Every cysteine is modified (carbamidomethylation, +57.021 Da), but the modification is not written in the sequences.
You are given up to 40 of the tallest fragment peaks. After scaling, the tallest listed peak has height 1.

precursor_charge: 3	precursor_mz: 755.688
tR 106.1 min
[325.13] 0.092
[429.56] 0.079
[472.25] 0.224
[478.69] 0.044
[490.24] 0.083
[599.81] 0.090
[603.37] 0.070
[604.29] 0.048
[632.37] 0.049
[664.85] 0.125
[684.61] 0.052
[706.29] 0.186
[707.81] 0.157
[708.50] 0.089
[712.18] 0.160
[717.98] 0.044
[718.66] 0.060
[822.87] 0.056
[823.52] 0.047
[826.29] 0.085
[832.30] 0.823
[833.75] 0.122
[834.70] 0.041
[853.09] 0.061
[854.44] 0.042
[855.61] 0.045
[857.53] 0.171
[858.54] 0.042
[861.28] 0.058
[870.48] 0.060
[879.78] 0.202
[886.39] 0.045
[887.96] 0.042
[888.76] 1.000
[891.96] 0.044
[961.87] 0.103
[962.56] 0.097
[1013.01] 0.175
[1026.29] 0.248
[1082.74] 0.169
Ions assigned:
b3-H2O: 325.13
b4-H2O or y13^3+: 472.25
b4: 490.24
y11^2+: 599.81
b5: 603.37
y5: 632.37
y13^2+: 707.81
y15-H2O^2+: 822.87
y7: 826.29
y15^2+: 832.30
y16^2+: 888.76
y17^2+: 961.87
Top candidate: [Acetyl]-AQTFLFTSESVGEGHPDKIC
Match probability: 0.90
Modifications: acetylation on the N-terminus; Formula: C99H149N25O34S; Explained intensity: 52%; Bonds covered: 7 of 19; Protein match: S-adenosylmethionine synthase (sam1, O60198); Protein's organism: Schizosaccharomyces pombe

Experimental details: The sample originates from Schizosaccharomyces pombe OY26. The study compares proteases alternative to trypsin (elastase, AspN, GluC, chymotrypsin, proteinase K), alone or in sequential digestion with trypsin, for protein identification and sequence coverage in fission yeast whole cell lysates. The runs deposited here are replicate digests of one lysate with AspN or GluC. The enzyme used for digestion was Asp-N. How were the spectra acquired? On LTQ Orbitrap Elite, using CID. The fragment scans are low resolution (about ±0.5 m/z).